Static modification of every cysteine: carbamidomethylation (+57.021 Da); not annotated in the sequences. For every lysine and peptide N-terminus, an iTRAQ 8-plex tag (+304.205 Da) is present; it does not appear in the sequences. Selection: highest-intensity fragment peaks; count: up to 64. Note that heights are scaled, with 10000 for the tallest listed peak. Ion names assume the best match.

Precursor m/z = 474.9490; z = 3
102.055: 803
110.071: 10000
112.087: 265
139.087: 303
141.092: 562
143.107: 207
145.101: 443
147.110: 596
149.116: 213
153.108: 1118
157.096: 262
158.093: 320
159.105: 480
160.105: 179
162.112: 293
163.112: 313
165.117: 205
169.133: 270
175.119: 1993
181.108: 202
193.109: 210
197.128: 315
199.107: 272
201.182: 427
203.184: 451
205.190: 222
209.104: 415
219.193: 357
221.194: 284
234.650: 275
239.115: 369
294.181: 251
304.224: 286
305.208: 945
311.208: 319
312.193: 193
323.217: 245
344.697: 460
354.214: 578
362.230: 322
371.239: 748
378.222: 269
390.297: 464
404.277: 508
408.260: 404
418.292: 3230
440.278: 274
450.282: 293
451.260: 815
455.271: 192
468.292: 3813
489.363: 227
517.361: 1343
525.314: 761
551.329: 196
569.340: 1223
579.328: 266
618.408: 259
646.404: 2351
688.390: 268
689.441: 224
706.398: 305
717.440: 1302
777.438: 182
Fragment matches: y1 +R at 175.119, y3 +PV at 371.239, y4 +P at 468.292, y4^2+ at 234.650, y5 +T at 569.340, y6 +H at 706.398, y7 +A at 777.438, b1 +L at 418.292, b2 +V at 517.361, b3 +E at 646.404, b4 +A at 717.440, y1-NH3 at 158.093, y3-NH3 at 354.214, y4-H2O at 450.282, y4-NH3 at 451.260, y5-H2O at 551.329, y6-H2O at 688.390, y6-H2O^2+ at 344.697, a1 at 390.297, a2 at 489.363, a3 at 618.408, internal PV-CO at 169.133, internal AH-CO at 181.108, internal PV at 197.128, internal TP at 199.107, internal AH at 209.104, internal HT at 239.115, internal PPV at 294.181, immonium E at 102.055, immonium H at 110.071, immonium R-NH3 at 112.087
Sequence: LVEAHTPPVR
Est. probability: 99%
Matched intensity: 73% | Bond coverage: 8 of 9 | Protein's organism: Capra hircus | Precursor neutral mass: 1421.825 Da | Order not shown by the fragments: P8-V9

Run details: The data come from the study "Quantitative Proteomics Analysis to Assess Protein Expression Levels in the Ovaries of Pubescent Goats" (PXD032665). The sample analysed here came from Capra hircus. Sample conditions: strain: Anhui white goat; material: ovary; itraq mix: prepubertal and pubertal ovaries. The sample was digested using trypsin. The data come from Q Exactive HF.